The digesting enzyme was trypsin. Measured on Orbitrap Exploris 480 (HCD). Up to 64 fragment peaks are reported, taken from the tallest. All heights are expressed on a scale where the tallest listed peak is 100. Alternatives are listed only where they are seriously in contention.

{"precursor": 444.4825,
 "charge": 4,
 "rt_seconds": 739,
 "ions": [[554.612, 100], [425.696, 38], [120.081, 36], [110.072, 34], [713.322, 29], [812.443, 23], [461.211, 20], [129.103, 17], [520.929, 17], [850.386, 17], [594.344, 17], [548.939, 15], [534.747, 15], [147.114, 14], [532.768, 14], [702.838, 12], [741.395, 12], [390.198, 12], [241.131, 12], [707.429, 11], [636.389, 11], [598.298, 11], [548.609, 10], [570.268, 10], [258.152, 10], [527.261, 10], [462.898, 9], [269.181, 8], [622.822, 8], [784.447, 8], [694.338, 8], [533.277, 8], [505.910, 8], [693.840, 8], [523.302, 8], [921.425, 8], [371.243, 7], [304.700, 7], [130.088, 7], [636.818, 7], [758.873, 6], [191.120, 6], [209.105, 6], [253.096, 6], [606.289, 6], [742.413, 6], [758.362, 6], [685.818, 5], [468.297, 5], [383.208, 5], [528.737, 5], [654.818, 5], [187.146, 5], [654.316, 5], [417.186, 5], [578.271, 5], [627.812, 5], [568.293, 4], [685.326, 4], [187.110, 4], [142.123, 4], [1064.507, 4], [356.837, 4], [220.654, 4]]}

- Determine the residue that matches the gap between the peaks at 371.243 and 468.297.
  The difference is 97.054, which corresponds to proline (P), residue mass 97.053.

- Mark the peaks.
  110.072  imm. H
120.081  imm. F
129.103  y1-18
130.088  y1-17
147.114  y1
187.146  a2
209.105  internal AH
253.096  internal HD
356.837  y9^3+
371.243  b3
390.198  y3
417.186  y7-17^2+
425.696  y7^2+
461.211  y8^2+
468.297  b4
520.929  y14^3+
527.261  y4
534.747  y9^2+
554.612  y15^3+
570.268  y10^2+
598.298  y5
636.389  b6
654.316  y12^2+
654.818  y12^2+ iso1
693.840  y13-18^2+
694.338  y13-17^2+
702.838  y13^2+
707.429  b7
713.322  y6
850.386  y7
921.425  y8

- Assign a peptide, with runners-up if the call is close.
  LTRPPAAFAHDAHNEK
Assignment confidence: 99%
Lower-ranked matches: none found

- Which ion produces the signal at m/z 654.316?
  For m/z 654.316, the assignment is y12^2+: the last 12 residues (PAAFAHDAHNEK), charge 2+.

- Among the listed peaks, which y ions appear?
  y1, y3, y4, y5, y6, y7, y8, y9, y10, y12, y13, y14 and y15.